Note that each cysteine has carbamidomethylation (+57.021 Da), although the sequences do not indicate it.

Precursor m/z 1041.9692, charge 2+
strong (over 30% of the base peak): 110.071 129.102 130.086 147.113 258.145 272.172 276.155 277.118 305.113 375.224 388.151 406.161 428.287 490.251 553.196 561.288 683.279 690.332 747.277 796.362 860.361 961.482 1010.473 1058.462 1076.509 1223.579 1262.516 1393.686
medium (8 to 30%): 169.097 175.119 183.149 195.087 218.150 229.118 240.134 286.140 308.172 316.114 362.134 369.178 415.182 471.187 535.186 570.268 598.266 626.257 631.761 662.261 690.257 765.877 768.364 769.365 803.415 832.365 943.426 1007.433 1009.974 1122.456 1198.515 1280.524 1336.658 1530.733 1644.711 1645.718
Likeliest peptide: unassigned

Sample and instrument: Species of origin: Prevotella intermedia ATCC 25611 = DSM 20706. Experimental condition: strain: ATCC 25611; medium: brain-heart infusion and tryptic soy broth with hemin, vitamin K and cysteine; time: 24 h growth. enzyme=trypsin. The instrument used was Orbitrap Fusion Lumos.